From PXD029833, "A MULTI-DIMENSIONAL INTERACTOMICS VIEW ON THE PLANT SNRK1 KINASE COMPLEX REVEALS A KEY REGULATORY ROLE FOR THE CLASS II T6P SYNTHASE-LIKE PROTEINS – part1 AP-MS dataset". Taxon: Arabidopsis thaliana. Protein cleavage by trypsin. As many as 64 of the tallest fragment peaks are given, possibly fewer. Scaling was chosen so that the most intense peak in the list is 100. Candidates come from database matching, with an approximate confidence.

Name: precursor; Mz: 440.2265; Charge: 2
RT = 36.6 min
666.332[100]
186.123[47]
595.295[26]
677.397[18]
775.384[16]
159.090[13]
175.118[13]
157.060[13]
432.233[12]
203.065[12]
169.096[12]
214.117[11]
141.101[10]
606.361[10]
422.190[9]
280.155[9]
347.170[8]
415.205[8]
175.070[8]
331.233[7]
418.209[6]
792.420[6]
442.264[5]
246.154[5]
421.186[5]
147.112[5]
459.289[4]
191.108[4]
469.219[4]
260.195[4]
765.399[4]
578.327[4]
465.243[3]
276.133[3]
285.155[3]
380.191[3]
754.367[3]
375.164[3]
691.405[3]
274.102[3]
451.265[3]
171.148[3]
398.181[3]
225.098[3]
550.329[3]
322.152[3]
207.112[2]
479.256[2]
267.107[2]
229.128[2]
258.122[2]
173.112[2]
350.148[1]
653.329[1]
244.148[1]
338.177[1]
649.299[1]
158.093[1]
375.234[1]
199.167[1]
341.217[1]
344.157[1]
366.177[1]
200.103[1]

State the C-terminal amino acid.
Arginine (R)

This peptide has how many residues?
A total of 7 residues.

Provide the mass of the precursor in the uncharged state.
Neutral mass: 878.438 Da; formula: (m/z − 1.00728) × 2.

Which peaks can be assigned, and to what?
m/z 158.093: y1-NH3
m/z 159.090: immonium W
m/z 175.118: y1
m/z 186.123: a2
m/z 214.117: b2
m/z 229.128: y2-NH3
m/z 246.154: y2
m/z 258.122: int WA
m/z 285.155: b3
m/z 322.152: int YW-CO
m/z 350.148: int YW
m/z 415.205: y3-NH3
m/z 421.186: int AYW
m/z 432.233: y3
m/z 595.295: y4
m/z 666.332: y5
m/z 765.399: y6

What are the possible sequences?
NVAYWAR (high)